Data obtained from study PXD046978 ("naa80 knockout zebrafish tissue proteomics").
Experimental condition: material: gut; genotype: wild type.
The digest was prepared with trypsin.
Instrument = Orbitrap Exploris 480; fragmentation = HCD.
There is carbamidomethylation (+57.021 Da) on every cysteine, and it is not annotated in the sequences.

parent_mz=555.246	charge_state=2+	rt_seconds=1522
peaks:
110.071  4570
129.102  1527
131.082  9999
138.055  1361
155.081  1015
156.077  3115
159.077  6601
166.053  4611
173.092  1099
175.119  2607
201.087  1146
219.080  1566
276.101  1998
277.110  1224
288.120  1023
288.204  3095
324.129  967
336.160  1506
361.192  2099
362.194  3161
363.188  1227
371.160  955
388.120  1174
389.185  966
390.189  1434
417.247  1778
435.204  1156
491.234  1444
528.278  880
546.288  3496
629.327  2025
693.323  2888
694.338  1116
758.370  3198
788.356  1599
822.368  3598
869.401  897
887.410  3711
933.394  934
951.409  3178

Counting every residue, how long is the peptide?
9 residues.

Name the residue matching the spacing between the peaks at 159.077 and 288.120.
The two peaks differ by 129.043; this matches glutamate (E), residue mass 129.043.

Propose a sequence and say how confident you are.
  SAEEM(ox)EELR (99%)

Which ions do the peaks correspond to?
ion	m/z
a2	131.082
b2	159.077
y7-CH4SO	887.410
y6	822.368
y4	546.288
y6-CH4SO	758.370
y7	951.409
y2	288.204
y5	693.323
y1	175.119
y5-CH4SO	629.327
y3	417.247
internal-AE	201.087
internal-AE-CO	173.092
b3	288.120
y7-H2O	933.394
y4-H2O	528.278